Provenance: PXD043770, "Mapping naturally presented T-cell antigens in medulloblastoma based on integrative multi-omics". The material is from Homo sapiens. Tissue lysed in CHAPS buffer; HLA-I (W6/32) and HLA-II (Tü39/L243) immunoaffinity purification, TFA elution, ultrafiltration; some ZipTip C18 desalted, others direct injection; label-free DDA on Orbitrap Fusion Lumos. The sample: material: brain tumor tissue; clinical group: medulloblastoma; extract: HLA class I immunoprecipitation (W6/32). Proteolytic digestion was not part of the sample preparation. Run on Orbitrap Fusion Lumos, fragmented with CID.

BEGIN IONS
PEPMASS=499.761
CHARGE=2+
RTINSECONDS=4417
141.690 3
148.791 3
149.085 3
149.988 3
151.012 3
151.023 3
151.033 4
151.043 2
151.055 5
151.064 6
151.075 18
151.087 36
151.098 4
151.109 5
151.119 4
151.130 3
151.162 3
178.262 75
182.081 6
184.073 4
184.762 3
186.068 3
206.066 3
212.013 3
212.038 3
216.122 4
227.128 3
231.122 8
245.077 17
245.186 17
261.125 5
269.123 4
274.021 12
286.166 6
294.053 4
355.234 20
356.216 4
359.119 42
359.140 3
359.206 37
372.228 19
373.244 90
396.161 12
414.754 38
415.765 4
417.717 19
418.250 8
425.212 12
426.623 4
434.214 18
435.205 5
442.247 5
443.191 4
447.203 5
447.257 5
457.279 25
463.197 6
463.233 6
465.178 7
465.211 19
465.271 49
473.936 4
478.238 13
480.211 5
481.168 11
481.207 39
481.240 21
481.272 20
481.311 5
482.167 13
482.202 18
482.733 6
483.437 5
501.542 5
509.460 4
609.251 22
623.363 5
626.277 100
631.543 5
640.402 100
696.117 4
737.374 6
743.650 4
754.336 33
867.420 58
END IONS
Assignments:
y2: 245.186
y3: 373.244
y6: 640.402
b2: 245.077
b3: 359.119
b6: 626.277
b7: 754.336
b8: 867.420
y3-H2O: 355.234
y3-NH3: 356.216
b6-NH3: 609.251
int(NPG): 269.123
Top hit: DENPGLQLI
Est. probability: 0.99
Other contenders: -
Modified residues: none | Elemental formula: C43H71N11O16 | Share of listed intensity explained: 40% | Cleavages seen: 5 of 8 | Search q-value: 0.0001 | Source protein: DNA-dependent protein kinase catalytic subunit (PRKDC, P78527) | Position in protein: 2512-2520 | Taxon: Homo sapiens | Neutral mass: 997.507 Da | Order taken from the database: D1-E2, P4-L6